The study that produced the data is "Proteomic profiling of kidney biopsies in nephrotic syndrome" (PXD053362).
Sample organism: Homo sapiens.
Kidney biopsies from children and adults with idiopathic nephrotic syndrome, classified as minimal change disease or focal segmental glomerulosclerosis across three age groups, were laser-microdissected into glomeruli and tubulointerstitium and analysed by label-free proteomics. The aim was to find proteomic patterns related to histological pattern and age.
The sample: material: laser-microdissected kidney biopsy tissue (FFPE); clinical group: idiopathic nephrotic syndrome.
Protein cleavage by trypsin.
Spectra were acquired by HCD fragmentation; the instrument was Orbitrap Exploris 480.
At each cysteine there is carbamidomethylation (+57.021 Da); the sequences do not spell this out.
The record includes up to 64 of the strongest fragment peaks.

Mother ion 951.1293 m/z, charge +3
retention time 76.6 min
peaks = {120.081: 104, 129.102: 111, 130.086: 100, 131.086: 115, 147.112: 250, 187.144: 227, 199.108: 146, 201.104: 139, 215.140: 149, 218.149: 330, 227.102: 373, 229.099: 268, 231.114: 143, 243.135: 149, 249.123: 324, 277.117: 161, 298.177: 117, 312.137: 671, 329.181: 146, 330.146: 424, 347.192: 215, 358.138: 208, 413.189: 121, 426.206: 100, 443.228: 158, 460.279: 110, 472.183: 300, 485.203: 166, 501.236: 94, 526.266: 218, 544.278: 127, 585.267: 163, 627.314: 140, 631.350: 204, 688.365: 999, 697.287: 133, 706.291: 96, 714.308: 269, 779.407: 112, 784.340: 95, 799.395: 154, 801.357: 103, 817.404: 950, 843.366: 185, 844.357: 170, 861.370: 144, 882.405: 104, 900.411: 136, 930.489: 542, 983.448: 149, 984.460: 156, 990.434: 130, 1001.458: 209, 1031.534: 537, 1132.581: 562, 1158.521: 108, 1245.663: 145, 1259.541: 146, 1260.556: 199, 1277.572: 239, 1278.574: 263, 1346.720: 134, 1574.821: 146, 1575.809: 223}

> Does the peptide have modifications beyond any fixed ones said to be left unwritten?
No reportable modification.

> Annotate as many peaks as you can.
147.112 -> y1, 218.149 -> y2, 347.192 -> y3, 460.279 -> y4, 631.350 -> y6, 688.365 -> y7, 817.404 -> y8, 930.489 -> y9, 1031.534 -> y10, 1132.581 -> y11, 1245.663 -> y12, 1346.720 -> y13, 1574.821 -> y15, 277.117 -> b2, 861.370 -> b7, 990.434 -> b8, 1277.572 -> b11, 129.102 -> y1-H2O, 130.086 -> y1-NH3, 329.181 -> y3-H2O, 799.395 -> y8-H2O, 779.407 -> y15-NH3 2+, 485.203 -> b4-H2O, 843.366 -> b7-H2O, 844.357 -> b7-NH3, 1158.521 -> b10-H2O, 1259.541 -> b11-H2O, 1260.556 -> b11-NH3, 249.123 -> a2, 187.144 -> internal-TL-CO, 199.108 -> internal-TP, 201.104 -> internal-PM-CO, 215.140 -> internal-TL, 227.102 -> internal-PE, 229.099 -> internal-PM, 243.135 -> internal-LE, 298.177 -> internal-VTP, 312.137 -> internal-TPM-H2O, 330.146 -> internal-TPM, 443.228 -> internal-PMTL, 472.183 -> internal-PEMN, 544.278 -> internal-PMTLT, 585.267 -> internal-PEMNL, 714.308 -> internal-PEMNLE, 120.081 -> immonium F, 1278.574 -> b11 iso1

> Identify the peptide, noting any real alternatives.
{"EFPEMNLESVTPMTLTTLEGGNLEAK": "firm, 99%"}

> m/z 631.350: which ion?
m/z 631.350 is assigned as y6, that is, the last 6 residues (GNLEAK), charge 1+.

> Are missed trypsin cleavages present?
No missed sites.

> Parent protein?
Lipocalin-1 (LCN1, P31025), residues 45 to 70.

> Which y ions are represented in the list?
y1, y2, y3, y4, y6, y7, y8, y9, y10, y11, y12, y13 and y15.